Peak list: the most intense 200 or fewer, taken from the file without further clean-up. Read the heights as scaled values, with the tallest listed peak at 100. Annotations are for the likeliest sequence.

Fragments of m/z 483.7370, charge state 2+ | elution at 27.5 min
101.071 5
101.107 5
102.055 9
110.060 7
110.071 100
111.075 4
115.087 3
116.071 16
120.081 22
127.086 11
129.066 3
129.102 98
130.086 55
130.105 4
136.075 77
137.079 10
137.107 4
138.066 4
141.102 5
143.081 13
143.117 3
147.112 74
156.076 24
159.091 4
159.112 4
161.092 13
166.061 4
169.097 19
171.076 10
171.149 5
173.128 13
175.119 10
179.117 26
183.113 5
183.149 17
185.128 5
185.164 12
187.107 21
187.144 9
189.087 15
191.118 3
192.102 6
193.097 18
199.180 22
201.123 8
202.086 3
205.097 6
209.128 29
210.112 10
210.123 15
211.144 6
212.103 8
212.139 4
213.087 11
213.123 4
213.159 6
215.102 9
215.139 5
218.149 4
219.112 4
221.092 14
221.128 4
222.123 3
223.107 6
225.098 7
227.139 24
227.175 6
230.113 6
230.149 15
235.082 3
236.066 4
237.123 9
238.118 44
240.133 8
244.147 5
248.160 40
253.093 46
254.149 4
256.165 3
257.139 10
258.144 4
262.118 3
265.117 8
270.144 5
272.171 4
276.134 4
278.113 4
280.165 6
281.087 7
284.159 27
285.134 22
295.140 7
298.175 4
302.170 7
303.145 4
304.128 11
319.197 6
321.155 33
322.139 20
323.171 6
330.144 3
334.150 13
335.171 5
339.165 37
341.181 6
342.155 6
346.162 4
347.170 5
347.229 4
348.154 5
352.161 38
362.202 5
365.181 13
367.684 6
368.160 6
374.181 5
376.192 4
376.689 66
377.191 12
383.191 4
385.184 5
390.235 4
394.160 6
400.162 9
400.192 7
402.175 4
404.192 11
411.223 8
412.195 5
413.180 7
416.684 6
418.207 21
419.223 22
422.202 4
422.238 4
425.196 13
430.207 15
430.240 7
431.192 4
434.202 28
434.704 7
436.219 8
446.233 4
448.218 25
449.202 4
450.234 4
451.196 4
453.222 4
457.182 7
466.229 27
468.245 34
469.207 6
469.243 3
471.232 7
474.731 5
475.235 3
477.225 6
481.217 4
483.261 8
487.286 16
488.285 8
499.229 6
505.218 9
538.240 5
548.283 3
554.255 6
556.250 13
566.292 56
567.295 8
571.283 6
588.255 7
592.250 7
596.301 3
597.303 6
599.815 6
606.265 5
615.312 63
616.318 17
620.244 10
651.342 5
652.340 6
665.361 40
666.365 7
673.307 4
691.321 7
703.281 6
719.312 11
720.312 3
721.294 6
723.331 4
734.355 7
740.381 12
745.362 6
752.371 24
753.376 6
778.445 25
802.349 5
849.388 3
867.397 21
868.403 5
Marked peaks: {"147.112": "y1 +K", "248.160": "y2 +T", "411.223": "y3 +Y", "468.245": "y4 +G", "615.312": "y5 +F", "752.371": "y6 +H", "376.689": "y6^2", "867.397": "y7 +D", "434.202": "y7^2", "215.102": "b2 +VD", "352.161": "b3 +H", "499.229": "b4 +F", "556.250": "b5 +G", "719.312": "b6 +Y", "129.102": "y1-H2O", "130.086": "y1-NH3", "230.149": "y2-H2O", "450.234": "y4-H2O", "597.303": "y5-H2O", "734.355": "y6-H2O", "367.684": "y6-H2O^2", "849.388": "y7-H2O", "425.196": "y7-H2O^2", "334.150": "b3-H2O", "481.217": "b4-H2O", "538.240": "b5-H2O", "802.349": "b7-H2O", "187.107": "a2", "471.232": "a4", "691.321": "a6", "474.731": "precursor-H2O^2", "304.128": "internal GYT-H2O", "322.139": "internal GYT", "342.155": "internal HFG", "368.160": "internal FGY", "400.162": "internal DHF", "457.182": "internal DHFG", "469.207": "internal FGYT", "505.218": "internal HFGY", "101.107": "Imm-K", "110.071": "Imm-H", "120.081": "Imm-F", "136.075": "Imm-Y", "111.075": "Imm-H iso1", "130.105": "y1-H2O iso1", "137.079": "Imm-Y iso1", "377.191": "y6^2 iso1", "434.704": "y7^2 iso1", "475.235": "precursor-H2O^2 iso1", "616.318": "y5 iso1", "720.312": "b6 iso1", "753.376": "y6 iso1", "868.403": "y7 iso1"}
ID: VDHFGYTK
Match probability: 0.99
Not ruled out: none
Modified residues: none
Molecular formula: C45H63N11O13
Error: -1.3 ppm
Matched intensity: 43%
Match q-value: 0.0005
From protein: Apolipoprotein B-100 (APOB, P04114)
Residues: 735-742
Species: Homo sapiens
Precursor neutral mass: 965.459 Da
Order not fixed by the main ion series: none

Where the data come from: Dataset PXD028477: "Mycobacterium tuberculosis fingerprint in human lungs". The study's record names Homo sapiens and Mycobacterium tuberculosis H37Rv. The sample was digested using trypsin. The instrument in this experiment was Q Exactive HF-X.